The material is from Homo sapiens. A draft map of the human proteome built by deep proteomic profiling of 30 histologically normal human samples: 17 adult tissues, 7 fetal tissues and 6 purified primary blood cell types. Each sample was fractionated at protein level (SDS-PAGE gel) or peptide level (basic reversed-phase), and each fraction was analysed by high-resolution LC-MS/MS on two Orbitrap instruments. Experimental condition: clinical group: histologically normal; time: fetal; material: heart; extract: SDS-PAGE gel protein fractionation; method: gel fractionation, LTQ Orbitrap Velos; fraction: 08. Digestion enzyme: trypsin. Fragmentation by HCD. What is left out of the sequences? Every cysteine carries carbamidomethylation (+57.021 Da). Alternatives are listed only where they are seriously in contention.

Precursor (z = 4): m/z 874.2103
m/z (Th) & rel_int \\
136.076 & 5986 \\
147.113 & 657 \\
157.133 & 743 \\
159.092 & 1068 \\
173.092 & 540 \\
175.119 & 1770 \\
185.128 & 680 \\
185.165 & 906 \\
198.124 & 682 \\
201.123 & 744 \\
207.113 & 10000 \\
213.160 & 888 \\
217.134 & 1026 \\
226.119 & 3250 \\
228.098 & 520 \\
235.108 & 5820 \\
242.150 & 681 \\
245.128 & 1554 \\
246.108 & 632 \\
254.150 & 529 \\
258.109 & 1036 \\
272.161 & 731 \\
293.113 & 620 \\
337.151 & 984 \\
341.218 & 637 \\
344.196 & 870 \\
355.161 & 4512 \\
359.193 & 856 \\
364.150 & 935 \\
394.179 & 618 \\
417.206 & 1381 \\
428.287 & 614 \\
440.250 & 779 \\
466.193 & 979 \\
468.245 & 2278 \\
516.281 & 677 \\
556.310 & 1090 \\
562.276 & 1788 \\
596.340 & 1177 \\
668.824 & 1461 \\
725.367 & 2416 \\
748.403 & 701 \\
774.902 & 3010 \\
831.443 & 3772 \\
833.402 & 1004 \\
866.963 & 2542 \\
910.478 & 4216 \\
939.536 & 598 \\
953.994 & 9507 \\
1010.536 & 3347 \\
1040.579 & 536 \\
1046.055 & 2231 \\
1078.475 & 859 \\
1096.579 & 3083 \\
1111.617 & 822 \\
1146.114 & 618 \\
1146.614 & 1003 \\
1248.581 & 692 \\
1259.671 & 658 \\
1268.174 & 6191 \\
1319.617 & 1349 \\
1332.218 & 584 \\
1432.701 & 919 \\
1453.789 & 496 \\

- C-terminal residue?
  It is arginine (R).

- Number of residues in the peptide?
  Residue count: 31.

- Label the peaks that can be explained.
  y1 175.12
y4 562.28
y6 833.40
y6++ 417.21
y11++ 668.82
y12++ 725.37
y13++ 774.90
y14++ 831.44
y15++ 866.96
y16++ 910.48
y17++ 953.99
y18++ 1010.54
y19++ 1046.06
y20++ 1096.58
y21++ 1146.11
y23++ 1268.17
y24++ 1332.22
b2 235.11
b3 364.15
y8-NH3 1078.48
y10-NH3 1248.58
y11-NH3 1319.62
y12-NH3 1432.70
y23-NH3++ 1259.67
a2 207.11
int AI-CO 157.13
int TA 173.09
int AI 185.13
int LV-CO 185.17
int PQ-CO 198.12
int VT 201.12
int LV 213.16
int PF-CO 217.13
int PQ 226.12
int SSA-H2O 228.10
int AAV 242.15
int PF 245.13
int SSA 246.11
int VTA-H2O 254.15
int QE 258.11
int VTA 272.16
int YE 293.11
int EPQ-H2O 337.15
int PFV 344.20
int EPQ 355.16
int AISS 359.19
int PQEL 468.25
int PFVTA 516.28
int PQELK 596.34
imm. Y 136.08
y21++ M+1 1146.61

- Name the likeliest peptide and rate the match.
  AYEPQELKPFVTAISSALVIAAVFDRDINCR, 99%

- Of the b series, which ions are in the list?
  b2 and b3.

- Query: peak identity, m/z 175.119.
  Ion: y1. m/z: 175.119. Corresponds to the last residue (R), charge 1+.

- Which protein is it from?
  Tubulin-specific chaperone D (TBCD, Q9BTW9), residues 477 to 507.

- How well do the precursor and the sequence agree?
  The error is +1.3 ppm relative to the theoretical m/z of 874.2092.